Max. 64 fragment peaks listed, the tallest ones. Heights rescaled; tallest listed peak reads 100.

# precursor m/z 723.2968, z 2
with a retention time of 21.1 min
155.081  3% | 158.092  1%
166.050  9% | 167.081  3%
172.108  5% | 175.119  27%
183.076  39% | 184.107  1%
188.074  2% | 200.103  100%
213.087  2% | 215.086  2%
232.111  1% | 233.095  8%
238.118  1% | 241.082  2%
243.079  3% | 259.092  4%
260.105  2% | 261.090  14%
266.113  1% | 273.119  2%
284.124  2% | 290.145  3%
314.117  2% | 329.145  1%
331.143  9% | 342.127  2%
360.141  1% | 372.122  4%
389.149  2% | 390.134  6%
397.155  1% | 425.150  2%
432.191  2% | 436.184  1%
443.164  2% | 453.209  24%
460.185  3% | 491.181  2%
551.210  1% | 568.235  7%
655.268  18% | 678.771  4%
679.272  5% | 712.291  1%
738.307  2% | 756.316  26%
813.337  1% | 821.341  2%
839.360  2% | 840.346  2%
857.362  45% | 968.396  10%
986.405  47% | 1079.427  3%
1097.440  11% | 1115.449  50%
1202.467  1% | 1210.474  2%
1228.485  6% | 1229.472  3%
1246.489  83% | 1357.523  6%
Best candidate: AQMEETTSDYDR (99%)
PTMs: none | Mass error: +1.0 ppm | Explained intensity: 93% | Bond coverage: 10 of 11 | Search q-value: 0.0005 | Protein match: Chaperonin GroEL (groEL, Q5ZXP3) | Position in protein: 350-361 | Neutral mass: 1444.579 Da | Order not fixed by the main ion series: A1-Q2
Marked peaks: 158.092 = y1-17; 172.108 = a2; 175.119 = y1; 183.076 = b2-17; 200.103 = b2; 232.111 = int. QM-28; 233.095 = int. ME-28; 241.082 = int. EE-18; 243.079 = int. ME-18; 259.092 = int. EE; 260.105 = int. QM; 261.090 = int. ME; 273.119 = y2-17; 290.145 = y2; 314.117 = b3-17; 331.143 = b3; 342.127 = int. EET-18; 360.141 = int. EET; 372.122 = int. MEE-18; 389.149 = int. QME; 390.134 = int. MEE; 432.191 = a4; 436.184 = y3-17; 443.164 = b4-17; 453.209 = y3; 460.185 = b4; 491.181 = int. MEET; 551.210 = y4-17; 568.235 = y4; 655.268 = y5; 678.771 = y11-18^2+; 679.272 = y11-18^2+ 13C; 738.307 = y6-18; 756.316 = y6; 839.360 = y7-18; 857.362 = y7; 968.396 = y8-18; 986.405 = y8; 1097.440 = y9-18; 1115.449 = y9; 1228.485 = y10-18; 1229.472 = y10-17; 1246.489 = y10; 1357.523 = y11-17

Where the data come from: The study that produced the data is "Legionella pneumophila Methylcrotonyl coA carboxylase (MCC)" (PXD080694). The study's record names Legionella pneumophila subsp. pneumophila and Legionella pneumophila subsp. pneumophila str. Philadelphia 1. Digested with trypsin. Source instrument: Orbitrap Exploris 240.